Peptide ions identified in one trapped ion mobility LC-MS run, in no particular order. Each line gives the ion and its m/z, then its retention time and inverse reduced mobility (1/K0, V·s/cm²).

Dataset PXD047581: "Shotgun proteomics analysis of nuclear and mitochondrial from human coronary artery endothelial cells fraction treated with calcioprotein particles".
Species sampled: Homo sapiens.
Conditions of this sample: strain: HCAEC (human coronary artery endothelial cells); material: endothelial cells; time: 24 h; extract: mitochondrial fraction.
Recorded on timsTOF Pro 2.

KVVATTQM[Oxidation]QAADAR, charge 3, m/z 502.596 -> 1/K0 0.820, RT 7.6 min
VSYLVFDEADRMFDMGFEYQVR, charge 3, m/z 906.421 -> 1/K0 1.102, RT 51.1 min
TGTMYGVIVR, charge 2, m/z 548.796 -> 1/K0 0.863, RT 23.7 min
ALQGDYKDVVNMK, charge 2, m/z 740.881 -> 1/K0 1.072, RT 20.3 min
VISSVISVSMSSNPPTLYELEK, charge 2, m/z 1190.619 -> 1/K0 1.290, RT 45.9 min
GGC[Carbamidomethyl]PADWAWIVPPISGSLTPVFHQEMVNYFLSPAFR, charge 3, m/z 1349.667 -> 1/K0 1.193, RT 53.9 min
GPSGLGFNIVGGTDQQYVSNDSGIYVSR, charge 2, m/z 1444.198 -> 1/K0 1.375, RT 43.1 min
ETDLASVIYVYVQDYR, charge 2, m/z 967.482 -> 1/K0 1.257, RT 51.4 min
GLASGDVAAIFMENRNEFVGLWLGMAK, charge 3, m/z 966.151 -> 1/K0 1.185, RT 52.9 min
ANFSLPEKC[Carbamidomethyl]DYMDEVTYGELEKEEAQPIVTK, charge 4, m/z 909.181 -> 1/K0 1.024, RT 40.8 min
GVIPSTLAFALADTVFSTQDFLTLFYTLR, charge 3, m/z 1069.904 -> 1/K0 1.108, RT 54.7 min
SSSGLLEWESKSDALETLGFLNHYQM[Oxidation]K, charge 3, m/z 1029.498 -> 1/K0 1.208, RT 46.0 min
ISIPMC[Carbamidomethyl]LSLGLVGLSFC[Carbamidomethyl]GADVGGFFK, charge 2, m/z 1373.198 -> 1/K0 1.402, RT 54.4 min
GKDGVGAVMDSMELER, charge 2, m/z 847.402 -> 1/K0 1.061, RT 28.3 min
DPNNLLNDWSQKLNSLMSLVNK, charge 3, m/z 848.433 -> 1/K0 0.979, RT 53.3 min
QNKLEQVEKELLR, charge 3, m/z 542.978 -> 1/K0 0.822, RT 27.5 min
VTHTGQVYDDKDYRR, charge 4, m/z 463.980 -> 1/K0 0.743, RT 7.9 min
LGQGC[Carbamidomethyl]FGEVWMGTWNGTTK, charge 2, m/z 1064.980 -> 1/K0 1.186, RT 43.1 min
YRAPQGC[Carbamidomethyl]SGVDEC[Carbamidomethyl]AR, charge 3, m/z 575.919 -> 1/K0 0.794, RT 9.3 min
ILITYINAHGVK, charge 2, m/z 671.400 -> 1/K0 1.036, RT 25.4 min
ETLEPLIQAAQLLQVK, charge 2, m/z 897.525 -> 1/K0 1.154, RT 51.6 min
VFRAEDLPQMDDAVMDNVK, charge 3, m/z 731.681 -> 1/K0 0.897, RT 36.4 min
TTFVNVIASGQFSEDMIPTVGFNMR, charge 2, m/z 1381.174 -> 1/K0 1.368, RT 51.8 min
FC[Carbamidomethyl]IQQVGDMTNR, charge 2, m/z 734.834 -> 1/K0 0.999, RT 30.8 min
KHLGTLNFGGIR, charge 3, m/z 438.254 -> 1/K0 0.751, RT 17.7 min
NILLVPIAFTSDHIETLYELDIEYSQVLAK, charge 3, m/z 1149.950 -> 1/K0 1.170, RT 54.1 min
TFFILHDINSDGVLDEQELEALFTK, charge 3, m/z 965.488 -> 1/K0 1.024, RT 52.1 min
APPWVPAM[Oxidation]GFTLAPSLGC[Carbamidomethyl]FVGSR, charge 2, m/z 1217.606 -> 1/K0 1.292, RT 51.3 min
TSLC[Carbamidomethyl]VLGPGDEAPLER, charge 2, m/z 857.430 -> 1/K0 1.078, RT 33.6 min